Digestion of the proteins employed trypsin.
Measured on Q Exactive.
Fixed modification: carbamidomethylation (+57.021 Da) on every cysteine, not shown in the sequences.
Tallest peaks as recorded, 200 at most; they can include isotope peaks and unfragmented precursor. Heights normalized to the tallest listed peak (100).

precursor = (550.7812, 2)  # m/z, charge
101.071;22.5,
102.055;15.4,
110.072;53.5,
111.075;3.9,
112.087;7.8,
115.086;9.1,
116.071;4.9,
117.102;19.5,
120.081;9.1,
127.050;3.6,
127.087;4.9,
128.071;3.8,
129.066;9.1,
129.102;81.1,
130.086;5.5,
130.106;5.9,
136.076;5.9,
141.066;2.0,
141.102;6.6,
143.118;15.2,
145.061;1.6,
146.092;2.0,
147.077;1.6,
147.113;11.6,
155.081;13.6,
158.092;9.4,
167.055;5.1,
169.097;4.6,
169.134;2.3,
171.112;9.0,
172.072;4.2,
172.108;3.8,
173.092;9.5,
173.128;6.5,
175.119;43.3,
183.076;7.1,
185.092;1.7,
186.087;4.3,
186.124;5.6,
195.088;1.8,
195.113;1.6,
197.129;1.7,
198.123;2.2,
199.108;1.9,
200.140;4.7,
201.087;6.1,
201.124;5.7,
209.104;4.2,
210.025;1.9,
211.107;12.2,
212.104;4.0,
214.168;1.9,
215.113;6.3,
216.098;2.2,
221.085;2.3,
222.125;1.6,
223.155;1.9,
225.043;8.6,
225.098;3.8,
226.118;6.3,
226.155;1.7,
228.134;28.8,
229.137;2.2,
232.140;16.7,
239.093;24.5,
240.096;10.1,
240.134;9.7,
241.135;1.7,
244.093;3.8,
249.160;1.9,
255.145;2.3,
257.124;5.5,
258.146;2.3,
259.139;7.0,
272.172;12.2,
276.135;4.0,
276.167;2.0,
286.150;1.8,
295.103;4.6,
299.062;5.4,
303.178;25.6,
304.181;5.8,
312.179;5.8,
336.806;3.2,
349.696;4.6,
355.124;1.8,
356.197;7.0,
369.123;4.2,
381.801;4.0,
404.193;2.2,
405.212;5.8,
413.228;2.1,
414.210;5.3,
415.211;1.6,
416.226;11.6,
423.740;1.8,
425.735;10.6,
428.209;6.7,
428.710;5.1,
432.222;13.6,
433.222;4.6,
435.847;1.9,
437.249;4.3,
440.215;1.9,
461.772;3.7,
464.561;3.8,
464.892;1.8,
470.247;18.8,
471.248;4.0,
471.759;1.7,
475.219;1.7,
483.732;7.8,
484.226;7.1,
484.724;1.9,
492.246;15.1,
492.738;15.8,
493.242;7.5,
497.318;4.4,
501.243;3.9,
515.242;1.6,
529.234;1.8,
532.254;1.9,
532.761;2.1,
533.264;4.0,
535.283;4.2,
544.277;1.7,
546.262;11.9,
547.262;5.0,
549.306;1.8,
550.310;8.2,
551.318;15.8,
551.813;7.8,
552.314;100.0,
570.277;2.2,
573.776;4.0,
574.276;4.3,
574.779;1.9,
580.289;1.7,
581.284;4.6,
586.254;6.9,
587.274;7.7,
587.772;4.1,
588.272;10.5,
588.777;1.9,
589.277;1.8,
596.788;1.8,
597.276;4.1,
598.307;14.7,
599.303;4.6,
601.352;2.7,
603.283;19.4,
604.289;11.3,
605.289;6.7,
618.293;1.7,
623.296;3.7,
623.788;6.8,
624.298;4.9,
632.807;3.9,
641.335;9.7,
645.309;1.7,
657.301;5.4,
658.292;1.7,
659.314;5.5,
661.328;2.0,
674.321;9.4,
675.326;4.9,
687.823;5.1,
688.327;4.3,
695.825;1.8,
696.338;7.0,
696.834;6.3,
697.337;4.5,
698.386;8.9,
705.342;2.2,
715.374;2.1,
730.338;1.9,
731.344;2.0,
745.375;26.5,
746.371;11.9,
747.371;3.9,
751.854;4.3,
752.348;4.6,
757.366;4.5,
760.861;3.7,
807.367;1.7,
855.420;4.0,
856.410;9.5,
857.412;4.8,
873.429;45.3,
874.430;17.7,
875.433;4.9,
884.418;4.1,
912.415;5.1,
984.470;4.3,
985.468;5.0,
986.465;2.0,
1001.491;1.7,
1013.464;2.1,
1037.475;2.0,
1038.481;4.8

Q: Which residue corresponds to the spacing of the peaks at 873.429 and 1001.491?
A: Between the peaks lies a gap of 128.062, matching glutamine (Q), for which the residue mass is 128.059.

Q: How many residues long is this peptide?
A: Number of residues: 9.

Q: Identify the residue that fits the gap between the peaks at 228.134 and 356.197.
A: Peak-to-peak difference 128.063; matches glutamine (Q), residue mass 128.059.

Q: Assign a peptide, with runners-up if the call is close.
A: VQQFQGTHR
Reliability: very high, 99%

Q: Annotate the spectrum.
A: 101.071 Q immonium, 110.072 H immonium, 111.075 H immonium iso1, 112.087 R-NH3 immonium, 120.081 F immonium, 158.092 y1-NH3, 175.119 y1, 200.140 a2, 211.107 b2-NH3, 228.134 b2, 229.137 b2 iso1, 312.179 y2, 356.197 b3, 404.193 QQF internal, 413.228 y3, 428.209 y7-H2O^2, 428.710 y7-H2O^2 iso1, 470.247 y4, 471.248 y4 iso1, 492.246 y8-H2O^2, 492.738 y8-NH3^2, 493.242 y8-NH3^2 iso1, 501.243 y8^2, 532.254 QQFQ internal, 580.289 y5-H2O, 581.284 y5-NH3, 598.307 y5, 745.375 y6, 855.420 y7-H2O, 856.410 y7-NH3, 857.412 y7-NH3 iso1, 873.429 y7, 874.430 y7 iso1, 875.433 y7 iso2, 984.470 y8-NH3, 985.468 y8-NH3 iso1, 986.465 y8-NH3 iso2, 1001.491 y8

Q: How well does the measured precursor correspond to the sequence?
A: The calculated m/z comes out at 550.7834, for an error of -4.0 ppm.